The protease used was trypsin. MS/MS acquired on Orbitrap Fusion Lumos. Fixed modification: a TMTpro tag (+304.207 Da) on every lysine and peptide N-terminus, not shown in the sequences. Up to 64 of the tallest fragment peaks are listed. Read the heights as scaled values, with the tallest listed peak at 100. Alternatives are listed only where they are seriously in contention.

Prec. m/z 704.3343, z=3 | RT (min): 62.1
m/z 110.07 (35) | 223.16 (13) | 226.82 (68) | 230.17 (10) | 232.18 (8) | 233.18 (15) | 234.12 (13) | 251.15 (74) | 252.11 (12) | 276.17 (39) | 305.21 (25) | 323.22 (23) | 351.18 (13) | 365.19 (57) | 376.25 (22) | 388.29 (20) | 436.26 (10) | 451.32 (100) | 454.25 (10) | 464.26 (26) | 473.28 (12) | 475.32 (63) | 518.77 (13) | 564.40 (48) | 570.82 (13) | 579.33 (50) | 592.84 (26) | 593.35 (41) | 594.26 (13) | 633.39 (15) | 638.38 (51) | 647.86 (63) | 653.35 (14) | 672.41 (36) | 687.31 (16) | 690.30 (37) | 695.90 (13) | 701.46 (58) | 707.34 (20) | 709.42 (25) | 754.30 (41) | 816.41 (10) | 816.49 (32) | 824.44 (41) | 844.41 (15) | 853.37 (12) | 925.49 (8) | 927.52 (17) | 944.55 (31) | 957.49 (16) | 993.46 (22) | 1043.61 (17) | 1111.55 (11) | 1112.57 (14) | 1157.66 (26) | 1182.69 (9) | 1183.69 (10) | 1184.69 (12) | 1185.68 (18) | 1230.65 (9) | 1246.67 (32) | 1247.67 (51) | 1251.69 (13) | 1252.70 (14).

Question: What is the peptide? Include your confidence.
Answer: AVYADTEGFVSEM[+15.9949]DTR
Est. probability: 0.99

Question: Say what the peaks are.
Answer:
475.32  b2
638.38  b3
824.44  b5
754.30  y6
276.17  y2
690.30  y6-CH4SO
305.21  tag ion
709.42  b4
376.25  b1
993.46  y9-CH4SO
1112.57  b8 13C
853.37  y7
1111.55  b8
925.49  b6

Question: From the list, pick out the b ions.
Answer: b1, b2, b3, b4, b5, b6 and b8.

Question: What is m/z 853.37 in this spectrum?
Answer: Peak at m/z 853.37, assigned y7: the last 7 residues (VSEMDTR), charge 1+.